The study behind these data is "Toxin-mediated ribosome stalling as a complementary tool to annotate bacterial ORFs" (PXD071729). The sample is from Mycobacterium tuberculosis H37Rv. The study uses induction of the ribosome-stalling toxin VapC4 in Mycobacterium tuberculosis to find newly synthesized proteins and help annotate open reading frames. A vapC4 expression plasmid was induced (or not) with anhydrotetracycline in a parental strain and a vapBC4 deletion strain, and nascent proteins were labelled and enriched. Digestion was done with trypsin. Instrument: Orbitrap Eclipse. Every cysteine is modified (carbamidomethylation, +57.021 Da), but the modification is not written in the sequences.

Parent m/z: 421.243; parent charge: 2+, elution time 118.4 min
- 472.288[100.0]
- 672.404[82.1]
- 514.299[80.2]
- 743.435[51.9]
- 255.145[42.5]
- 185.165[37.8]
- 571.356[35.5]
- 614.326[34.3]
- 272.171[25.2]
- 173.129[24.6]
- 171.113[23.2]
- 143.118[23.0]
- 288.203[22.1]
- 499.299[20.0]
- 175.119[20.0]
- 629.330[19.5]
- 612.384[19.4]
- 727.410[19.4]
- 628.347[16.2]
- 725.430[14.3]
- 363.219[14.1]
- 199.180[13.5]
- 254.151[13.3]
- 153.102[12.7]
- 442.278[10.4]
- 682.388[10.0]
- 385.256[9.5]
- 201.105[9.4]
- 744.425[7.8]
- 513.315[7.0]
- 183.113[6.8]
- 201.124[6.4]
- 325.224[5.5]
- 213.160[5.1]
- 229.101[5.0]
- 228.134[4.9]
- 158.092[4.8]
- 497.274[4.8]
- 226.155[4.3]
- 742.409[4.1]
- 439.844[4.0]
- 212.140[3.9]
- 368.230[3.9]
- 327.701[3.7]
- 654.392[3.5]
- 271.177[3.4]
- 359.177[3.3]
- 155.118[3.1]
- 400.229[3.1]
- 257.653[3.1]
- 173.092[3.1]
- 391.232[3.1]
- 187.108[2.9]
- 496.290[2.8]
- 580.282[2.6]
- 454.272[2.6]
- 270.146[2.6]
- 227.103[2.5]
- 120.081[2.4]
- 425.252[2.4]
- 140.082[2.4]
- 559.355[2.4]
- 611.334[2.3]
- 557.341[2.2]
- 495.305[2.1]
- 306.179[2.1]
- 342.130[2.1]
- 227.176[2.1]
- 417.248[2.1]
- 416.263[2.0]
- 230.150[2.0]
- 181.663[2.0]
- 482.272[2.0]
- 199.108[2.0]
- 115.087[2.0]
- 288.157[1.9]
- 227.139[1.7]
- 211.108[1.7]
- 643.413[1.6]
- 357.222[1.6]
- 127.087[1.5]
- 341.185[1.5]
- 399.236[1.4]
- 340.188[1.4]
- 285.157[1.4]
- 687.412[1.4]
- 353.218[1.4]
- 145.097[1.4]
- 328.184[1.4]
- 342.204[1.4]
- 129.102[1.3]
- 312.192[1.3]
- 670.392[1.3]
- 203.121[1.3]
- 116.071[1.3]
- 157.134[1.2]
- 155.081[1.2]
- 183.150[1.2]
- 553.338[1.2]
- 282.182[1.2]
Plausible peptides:
1) VIDPELR (secure, 99%)
Monoisotopic mass: 840.4705 Da; Backbone bonds with an ion: 6 of 6; Observed mass: 840.471 Da; Order taken from the database: none
Peak identities:
y1: 175.119
y2: 288.203
y3: 417.248
y4: 514.299
y4(2+): 257.653
y5: 629.330
y6: 742.409
b2: 213.160
b3: 328.184
y1-NH3: 158.092
y2-NH3: 271.177
y3-H2O: 399.236
y4-H2O: 496.290
y4-NH3: 497.274
a2: 185.165
int. PEL: 340.188
int. DPE: 342.130
Further peaks fit a co-eluting peptide: ILDVQPR, charge 2, m/z 420.75; its peaks: b2 227.176, y2 272.171, b3 342.204, y3 400.229, y4 499.299, y5 614.326, y6 727.410